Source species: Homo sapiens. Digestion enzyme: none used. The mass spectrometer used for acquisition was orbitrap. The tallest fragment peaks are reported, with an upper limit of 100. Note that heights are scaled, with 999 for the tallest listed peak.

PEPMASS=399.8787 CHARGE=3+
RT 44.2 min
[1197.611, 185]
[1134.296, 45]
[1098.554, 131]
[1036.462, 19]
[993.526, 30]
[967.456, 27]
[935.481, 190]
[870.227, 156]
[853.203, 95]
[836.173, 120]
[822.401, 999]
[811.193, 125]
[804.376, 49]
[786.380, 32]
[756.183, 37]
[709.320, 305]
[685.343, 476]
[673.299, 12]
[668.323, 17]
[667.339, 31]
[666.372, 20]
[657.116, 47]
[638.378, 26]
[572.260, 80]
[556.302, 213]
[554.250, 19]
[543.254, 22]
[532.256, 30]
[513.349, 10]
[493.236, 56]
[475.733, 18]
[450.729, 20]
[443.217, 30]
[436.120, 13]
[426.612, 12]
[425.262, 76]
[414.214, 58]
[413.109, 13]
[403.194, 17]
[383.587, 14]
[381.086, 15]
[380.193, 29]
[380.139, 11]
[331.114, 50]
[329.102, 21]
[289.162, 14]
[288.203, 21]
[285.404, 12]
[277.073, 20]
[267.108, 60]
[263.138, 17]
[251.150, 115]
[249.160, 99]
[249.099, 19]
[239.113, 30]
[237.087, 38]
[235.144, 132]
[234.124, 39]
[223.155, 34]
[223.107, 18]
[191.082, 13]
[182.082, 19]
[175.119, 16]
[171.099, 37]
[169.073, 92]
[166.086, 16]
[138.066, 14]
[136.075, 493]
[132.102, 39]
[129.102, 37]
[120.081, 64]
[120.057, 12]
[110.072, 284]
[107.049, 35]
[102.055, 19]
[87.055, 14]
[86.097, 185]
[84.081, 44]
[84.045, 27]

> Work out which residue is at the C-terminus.
Leucine or isoleucine (L/I)

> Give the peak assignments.
E-18 immonium (84.045); L/I immonium (86.097); E immonium (102.055); H immonium (110.072); y1 (132.102); Y immonium (136.075); int LH-28 (223.155); a2 (235.144); int HE-28 (239.113); int HE-18 (249.099); int LH (251.150); b2 (263.138); int HE (267.108); y2 (288.203); int LHE (380.193); y6-17^2 (403.194); int YLH (414.214); y3 (425.262); int YLHE (543.254); int EMHR (554.250); y4 (556.302); y5-18 (667.339); y5-17 (668.323); y5 (685.343); y6 (822.401); y7 (935.481); y8 (1098.554); p (1197.611)

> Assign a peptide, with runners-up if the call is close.
1. VYLHEMHRI (0.99)

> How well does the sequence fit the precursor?
Theory gives m/z 399.8781; the error is then +1.5 ppm.

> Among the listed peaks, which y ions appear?
y1, y2, y3, y4, y5, y6, y7 and y8.

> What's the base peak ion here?
Ion: y6. m/z: 822.401. Corresponds to the last 6 residues (HEMHRI), charge 1+.